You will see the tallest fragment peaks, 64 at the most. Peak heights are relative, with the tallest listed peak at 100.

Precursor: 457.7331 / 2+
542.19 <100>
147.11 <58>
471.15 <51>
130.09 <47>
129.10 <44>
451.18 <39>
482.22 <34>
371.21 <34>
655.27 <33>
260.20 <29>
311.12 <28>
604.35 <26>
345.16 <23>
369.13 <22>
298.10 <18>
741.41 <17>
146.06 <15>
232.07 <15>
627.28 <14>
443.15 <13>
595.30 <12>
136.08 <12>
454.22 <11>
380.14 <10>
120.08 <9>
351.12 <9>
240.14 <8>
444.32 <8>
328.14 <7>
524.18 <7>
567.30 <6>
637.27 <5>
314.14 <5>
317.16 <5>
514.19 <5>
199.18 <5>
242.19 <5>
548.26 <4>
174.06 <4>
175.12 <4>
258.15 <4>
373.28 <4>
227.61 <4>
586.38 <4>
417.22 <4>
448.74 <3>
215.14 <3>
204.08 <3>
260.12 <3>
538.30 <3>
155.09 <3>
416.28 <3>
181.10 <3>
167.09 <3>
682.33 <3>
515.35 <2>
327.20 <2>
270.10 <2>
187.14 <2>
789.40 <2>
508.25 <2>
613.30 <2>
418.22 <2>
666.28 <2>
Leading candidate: [+42.0106]-MHC[+57.0215]AILK
Certainty: very high, 99%
Molecular formula: C39H67N11O10S2 | Error: +0.3 ppm | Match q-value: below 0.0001 | Protein: Gamma-butyrobetaine dioxygenase (Bbox1, Q924Y0) | Taxon: Mus musculus | Residues the ladder does not order: none
Annotation: y1 = 147.11, y2 = 260.20, y3 = 373.28, y4 = 444.32, y5 = 604.35, y6 = 741.41, y6^2 = 371.21, b1 = 174.06, b2 = 311.12, b3 = 471.15, b4 = 542.19, b5 = 655.27, y1-H2O = 129.10, y1-NH3 = 130.09, y2-H2O = 242.19, b4-H2O = 524.18, a1 = 146.06, a3 = 443.15, a4 = 514.19, a5 = 627.28, internal C[+57.0215]A-CO = 204.08, internal C[+57.0215]A = 232.07, internal HC[+57.0215]-CO = 270.10, internal HC[+57.0215] = 298.10, internal C[+57.0215]AI = 345.16, internal HC[+57.0215]A = 369.13, internal HC[+57.0215]AI = 482.22

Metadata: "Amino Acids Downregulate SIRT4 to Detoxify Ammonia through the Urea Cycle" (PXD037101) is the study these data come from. organism=Mus musculus. Sample details: material: liver; extract: carbamyl-lysine peptide immunoenrichment. The sample was digested using trypsin. Spectra were recorded on Orbitrap Fusion Lumos using HCD fragmentation.